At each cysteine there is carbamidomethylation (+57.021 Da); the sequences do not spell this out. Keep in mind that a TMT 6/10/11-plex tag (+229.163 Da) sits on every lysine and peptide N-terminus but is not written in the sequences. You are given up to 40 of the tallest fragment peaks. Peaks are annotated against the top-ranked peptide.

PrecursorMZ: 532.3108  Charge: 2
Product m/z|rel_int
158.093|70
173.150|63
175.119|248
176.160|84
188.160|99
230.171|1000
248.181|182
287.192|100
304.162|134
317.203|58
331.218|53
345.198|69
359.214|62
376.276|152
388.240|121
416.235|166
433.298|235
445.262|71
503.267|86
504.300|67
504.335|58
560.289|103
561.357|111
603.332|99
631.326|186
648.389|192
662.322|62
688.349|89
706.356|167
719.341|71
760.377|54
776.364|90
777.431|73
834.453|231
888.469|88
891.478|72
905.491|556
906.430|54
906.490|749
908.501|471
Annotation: 376.276 y1; 433.298 y2; 504.335 y3; 561.357 y4; 648.389 y5; 777.431 y6; 287.192 b1; 416.235 b2; 503.267 b3; 560.289 b4; 631.326 b5; 688.349 b6; 388.240 a2; 603.332 a5; 230.171 cleaved tag
Proposed peptide: GESGAGK (near certain, 99%)
Modifications: only the fixed ones | Monoisotopic mass: 1062.6075 Da | Precursor error: -0.4 ppm | Share of listed intensity explained: 41% | Bond coverage: 6 of 6 | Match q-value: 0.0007 | Precursor neutral mass: 1062.607 Da | Termini: one end was not made by the enzyme | Residues the ladder does not order: none

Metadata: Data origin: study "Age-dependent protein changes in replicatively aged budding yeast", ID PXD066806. The sample was prepared from Saccharomyces cerevisiae. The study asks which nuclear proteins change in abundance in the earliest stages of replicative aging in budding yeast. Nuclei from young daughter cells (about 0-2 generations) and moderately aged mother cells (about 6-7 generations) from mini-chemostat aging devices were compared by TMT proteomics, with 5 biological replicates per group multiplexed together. Sample conditions: strain: BY4743 (diploid); material: isolated nuclei. Digestion of the proteins employed trypsin. Data were collected on Q Exactive.